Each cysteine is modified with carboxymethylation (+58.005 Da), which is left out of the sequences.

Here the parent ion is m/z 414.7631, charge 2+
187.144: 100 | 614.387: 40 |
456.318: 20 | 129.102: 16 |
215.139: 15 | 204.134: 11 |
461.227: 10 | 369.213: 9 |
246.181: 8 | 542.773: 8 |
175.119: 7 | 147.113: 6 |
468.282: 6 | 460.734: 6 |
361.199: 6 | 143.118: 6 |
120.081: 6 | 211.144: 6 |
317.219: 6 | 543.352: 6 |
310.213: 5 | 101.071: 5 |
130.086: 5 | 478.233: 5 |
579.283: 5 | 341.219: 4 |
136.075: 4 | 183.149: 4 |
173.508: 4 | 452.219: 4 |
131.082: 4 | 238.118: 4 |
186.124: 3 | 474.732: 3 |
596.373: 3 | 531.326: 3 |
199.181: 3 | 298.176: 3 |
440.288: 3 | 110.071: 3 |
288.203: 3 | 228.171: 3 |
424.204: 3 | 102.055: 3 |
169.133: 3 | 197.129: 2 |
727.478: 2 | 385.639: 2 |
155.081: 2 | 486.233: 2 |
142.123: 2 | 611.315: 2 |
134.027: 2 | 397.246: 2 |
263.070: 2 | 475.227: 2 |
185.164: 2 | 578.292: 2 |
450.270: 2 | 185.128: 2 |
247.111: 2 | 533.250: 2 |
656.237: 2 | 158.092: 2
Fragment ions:
| m/z | ion |
|---|---|
| 187.144 | a2 |
| 614.387 | y6 |
| 456.318 | y4 |
| 129.102 | y1-H2O |
| 215.139 | b2 |
| 369.213 | internal LASP |
| 246.181 | y2 |
| 147.113 | y1 |
| 211.144 | internal PL |
| 543.352 | y5 |
| 310.213 | internal PLV |
| 130.086 | y1-NH3 |
| 183.149 | internal PL-CO |
| 596.373 | y6-H2O |
| 298.176 | internal SPL |
| 228.171 | y2-H2O |
| 197.129 | b2-H2O |
| 727.478 | y7 |
| 397.246 | internal SPLV |
| 185.128 | internal LA |
Leading candidate: TLASPLVK
How sure: almost certain, 99%
Mods: none
Chemical formula: C38H69N9O11
Theoretical neutral mass: 827.5117 Da
Precursor mass error: -0.0 ppm
Bonds covered: 6 of 7
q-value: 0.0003
Neutral mass: 827.512 Da
Stretches of unproven order: P5-L6

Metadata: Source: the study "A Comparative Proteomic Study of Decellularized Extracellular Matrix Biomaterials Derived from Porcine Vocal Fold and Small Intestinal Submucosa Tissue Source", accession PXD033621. The sample was taken from Sus scrofa. Sample conditions: material: vocal fold; treatment: decellularized. The digestion used trypsin. The data come from Orbitrap Fusion.